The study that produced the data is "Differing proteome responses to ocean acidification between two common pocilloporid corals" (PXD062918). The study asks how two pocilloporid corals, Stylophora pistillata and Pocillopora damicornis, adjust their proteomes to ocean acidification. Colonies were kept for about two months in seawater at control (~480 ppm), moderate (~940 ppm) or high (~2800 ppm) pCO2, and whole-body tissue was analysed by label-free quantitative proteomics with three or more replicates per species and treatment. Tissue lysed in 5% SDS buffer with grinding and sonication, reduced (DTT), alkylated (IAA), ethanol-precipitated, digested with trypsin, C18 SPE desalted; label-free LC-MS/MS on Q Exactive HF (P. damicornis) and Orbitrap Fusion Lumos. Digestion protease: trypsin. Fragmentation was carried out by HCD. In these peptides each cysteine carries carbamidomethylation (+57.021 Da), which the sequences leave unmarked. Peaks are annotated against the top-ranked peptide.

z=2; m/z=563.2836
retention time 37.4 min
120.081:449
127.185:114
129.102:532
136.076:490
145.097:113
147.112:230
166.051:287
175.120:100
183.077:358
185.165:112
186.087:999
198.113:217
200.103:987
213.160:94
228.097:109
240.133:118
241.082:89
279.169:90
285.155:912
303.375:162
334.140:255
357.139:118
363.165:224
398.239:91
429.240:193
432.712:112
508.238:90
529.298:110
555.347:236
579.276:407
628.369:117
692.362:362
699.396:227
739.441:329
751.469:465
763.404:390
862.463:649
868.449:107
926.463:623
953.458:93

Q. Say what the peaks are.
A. 129.102 y1-H2O+; 136.076 imm. Y; 147.112 y1+; 183.077 b2-NH3+; 200.103 b2+; 363.165 b3+; 508.238 y4+; 579.276 y5+; 628.369 y6-CH4SO+; 692.362 y6+; 763.404 y7+; 862.463 y8-CH4SO+; 926.463 y8+

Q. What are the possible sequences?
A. AQYAIADM[Oxidation]VK - almost certain

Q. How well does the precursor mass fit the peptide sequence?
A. The calculated m/z equals 563.2841; accordingly, the error equals -0.8 ppm.

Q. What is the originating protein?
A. NAD(P) transhydrogenase, mitochondrial (Nnt, A0A2B4SX48), residues 942 to 951.